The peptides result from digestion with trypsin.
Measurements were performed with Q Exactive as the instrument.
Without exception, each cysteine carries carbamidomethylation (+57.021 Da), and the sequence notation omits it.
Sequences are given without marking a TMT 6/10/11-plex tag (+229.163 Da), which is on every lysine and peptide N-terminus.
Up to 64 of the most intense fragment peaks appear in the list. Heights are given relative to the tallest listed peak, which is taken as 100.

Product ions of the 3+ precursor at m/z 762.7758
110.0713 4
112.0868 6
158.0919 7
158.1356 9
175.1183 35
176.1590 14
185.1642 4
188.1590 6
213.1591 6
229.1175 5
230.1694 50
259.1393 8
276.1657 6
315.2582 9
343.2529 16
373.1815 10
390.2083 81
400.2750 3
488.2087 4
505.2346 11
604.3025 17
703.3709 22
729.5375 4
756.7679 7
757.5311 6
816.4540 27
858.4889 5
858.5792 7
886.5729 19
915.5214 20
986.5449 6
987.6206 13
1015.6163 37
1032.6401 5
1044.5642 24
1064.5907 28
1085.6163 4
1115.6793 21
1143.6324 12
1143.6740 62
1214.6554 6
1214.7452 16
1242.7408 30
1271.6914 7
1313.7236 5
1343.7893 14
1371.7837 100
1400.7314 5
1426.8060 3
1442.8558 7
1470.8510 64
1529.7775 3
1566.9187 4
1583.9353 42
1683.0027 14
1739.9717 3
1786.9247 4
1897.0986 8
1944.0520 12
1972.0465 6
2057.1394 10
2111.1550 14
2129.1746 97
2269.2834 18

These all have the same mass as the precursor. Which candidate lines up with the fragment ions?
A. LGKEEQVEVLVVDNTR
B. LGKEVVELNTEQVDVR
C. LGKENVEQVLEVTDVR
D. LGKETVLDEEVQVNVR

Best fit: A
Matches (b and y ions) = 26 for A, 8 for B, 8 for C and 9 for D.

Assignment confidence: confident, 99%
Matched peaks: 175.1183 -> y1, 276.1657 -> y2, 390.2083 -> y3, 505.2346 -> y4, 604.3025 -> y5, 703.3709 -> y6, 816.4540 -> y7, 915.5214 -> y8, 1044.5642 -> y9, 1143.6324 -> y10, 1271.6914 -> y11, 1400.7314 -> y12, 1529.7775 -> y13, 1944.0520 -> y15, 343.2529 -> b1, 400.2750 -> b2, 757.5311 -> b3, 886.5729 -> b4, 1015.6163 -> b5, 1143.6740 -> b6, 1242.7408 -> b7, 1371.7837 -> b8, 1470.8510 -> b9, 1583.9353 -> b10, 1683.0027 -> b11, 1897.0986 -> b13, 158.0919 -> y1-NH3, 259.1393 -> y2-NH3, 373.1815 -> y3-NH3, 488.2087 -> y4-NH3, 1566.9187 -> b10-NH3, 315.2582 -> a1, 729.5375 -> a3, 858.5792 -> a4, 987.6206 -> a5, 1115.6793 -> a6, 1214.7452 -> a7, 1343.7893 -> a8, 1442.8558 -> a9, 756.7679 -> prec-H2O^3+, 185.1642 -> int. VL-CO, 213.1591 -> int. VL, 229.1175 -> int. VE, 112.0868 -> immonium R-NH3, 230.1694 -> tag ion